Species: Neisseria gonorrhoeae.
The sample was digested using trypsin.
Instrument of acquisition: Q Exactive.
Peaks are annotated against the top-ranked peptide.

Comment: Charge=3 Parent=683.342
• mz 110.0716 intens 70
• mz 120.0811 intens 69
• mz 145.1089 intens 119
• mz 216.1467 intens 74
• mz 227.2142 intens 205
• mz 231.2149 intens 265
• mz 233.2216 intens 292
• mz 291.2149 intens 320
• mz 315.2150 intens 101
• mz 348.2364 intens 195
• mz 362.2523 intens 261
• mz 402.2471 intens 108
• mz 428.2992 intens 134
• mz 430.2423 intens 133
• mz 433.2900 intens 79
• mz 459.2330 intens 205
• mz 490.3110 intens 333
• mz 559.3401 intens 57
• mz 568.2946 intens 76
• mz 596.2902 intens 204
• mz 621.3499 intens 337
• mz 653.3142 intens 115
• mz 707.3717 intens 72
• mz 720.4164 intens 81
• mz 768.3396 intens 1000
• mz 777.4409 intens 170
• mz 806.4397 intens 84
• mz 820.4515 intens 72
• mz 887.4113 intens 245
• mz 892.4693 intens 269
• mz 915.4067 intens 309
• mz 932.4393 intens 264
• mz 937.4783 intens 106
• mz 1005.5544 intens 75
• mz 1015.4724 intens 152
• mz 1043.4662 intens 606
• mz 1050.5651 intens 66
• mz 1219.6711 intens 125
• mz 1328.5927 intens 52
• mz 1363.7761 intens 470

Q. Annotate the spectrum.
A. 291.21 (y1), 362.25 (y2), 433.29 (y3), 490.31 (y4), 621.35 (y5), 720.42 (y6), 777.44 (y7), 892.47 (y8), 1005.55 (y9), 459.23 (b3), 596.29 (b4), 653.31 (b5), 768.34 (b6), 915.41 (b7), 1043.47 (b8), 1328.59 (b11), 568.29 (a4), 887.41 (a7), 1015.47 (a8), 110.07 (imm H), 120.08 (imm F), 145.11 (whole tag)

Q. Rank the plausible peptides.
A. {"[+144.1021]-NAEHGDFQIN[+0.9840]GVMGAAK[+144.1021]": "98%"}

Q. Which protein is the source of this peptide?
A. Arginine--tRNA ligase (argS, Q5F835), residues 32 to 48.

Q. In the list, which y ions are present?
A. y1, y2, y3, y4, y5, y6, y7, y8 and y9.

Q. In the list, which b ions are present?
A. b3, b4, b5, b6, b7, b8 and b11.

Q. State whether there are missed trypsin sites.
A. No missed cleavages.